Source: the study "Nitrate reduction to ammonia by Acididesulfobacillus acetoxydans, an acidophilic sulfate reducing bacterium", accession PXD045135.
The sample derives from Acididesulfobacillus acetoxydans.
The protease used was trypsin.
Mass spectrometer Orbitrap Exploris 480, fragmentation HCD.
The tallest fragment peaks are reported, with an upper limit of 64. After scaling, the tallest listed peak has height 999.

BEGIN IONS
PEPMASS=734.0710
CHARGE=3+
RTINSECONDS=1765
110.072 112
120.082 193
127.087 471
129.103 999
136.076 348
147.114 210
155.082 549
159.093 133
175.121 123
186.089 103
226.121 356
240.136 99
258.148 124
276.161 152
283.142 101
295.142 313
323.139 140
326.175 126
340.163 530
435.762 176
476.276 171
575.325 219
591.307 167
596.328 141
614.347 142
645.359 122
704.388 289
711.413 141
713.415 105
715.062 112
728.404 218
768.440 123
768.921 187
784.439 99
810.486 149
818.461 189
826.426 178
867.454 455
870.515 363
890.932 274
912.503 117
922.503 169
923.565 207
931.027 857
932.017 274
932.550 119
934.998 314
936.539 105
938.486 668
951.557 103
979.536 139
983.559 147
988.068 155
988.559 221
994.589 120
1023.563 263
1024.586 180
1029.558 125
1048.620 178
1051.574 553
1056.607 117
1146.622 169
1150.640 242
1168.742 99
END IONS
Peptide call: GPANPEVKEKVLAYLDTVEK (0.99)
PTMs: none; Elemental formula: C99H162N24O32; Calculated monoisotopic mass: 2199.1787 Da; Mass error: +5.7 ppm; Intensity explained: 62%; Bond coverage: 14 of 19; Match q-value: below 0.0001; Protein: MarR-type HTH domain (DEACI_0670, A0A8S0WW30); Residues: 4-23; Organism: Acididesulfobacillus acetoxydans; Neutral mass: 2199.191 Da
Peak annotations:
y1+ 147.114
y2+ 276.161
y4+ 476.276
y5+ 591.307
y6+ 704.388
y7+ 867.454
y8+ 938.486
y9+ 1051.574
y10+ 1150.640
y13++ 768.440
y16++ 931.027
y17++ 988.068
y18++ 1023.563
y19+++ 715.062
b2+ 155.082
b3+ 226.121
b4+ 340.163
b11++ 575.325
y1-H2O+ 129.103
y2-H2O+ 258.148
y16-NH3++ 922.503
y17-NH3++ 979.536
b4-NH3+ 323.139
a2+ 127.087
precursor-NH3+++ 728.404
int(AN) 186.089
int(PAN) 283.142
int(PEV) 326.175
int(PEVKEK) 711.413
immonium Y 136.076
Further peaks fit a co-eluting peptide: RFPNVVAQAYWPKEEVLR [z=3] - y1+ 175.121, b5+ 614.347, y5+ 645.359, b6+ 713.415, y7+ 870.515, b10+ 1146.622